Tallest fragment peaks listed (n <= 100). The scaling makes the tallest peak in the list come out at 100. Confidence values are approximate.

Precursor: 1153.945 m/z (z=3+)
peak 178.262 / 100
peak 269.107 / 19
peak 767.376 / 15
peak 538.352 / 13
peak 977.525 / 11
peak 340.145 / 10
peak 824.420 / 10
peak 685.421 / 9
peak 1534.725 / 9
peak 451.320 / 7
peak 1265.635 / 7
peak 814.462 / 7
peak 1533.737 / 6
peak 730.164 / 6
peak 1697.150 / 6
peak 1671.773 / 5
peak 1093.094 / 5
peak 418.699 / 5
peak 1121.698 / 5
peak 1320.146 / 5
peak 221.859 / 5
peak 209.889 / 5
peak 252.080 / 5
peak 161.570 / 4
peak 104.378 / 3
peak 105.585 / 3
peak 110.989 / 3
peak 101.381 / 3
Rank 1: MHAAYIRPGGVHQDLPLGLLDDIYEFSK(+304.21) [90%]
Modifications: a TMTpro tag on K28
Chemical formula: C152[13C]7H244N38[15N]2O44S
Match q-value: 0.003
Measured neutral mass: 3458.813 Da
Order not fixed by the main ion series: M1-H2, A4-D14, L15-I23
Peak identities: 161.570 is b3-H2O 2+, 269.107 is b2, 340.145 is b3, 451.320 is y1, 538.352 is y2, 685.421 is y3, 767.376 is b14 2+, 814.462 is y4, 977.525 is y5, 1533.737 is b14

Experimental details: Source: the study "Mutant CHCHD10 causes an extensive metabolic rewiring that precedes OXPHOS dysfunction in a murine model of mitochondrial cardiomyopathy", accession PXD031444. The sample analysed here came from Mus musculus. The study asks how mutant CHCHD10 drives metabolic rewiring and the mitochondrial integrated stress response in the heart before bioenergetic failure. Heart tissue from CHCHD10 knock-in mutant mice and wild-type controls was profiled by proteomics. The digest was prepared with trypsin. Peptides were fragmented with HCD and the spectra were recorded on Orbitrap Fusion Lumos.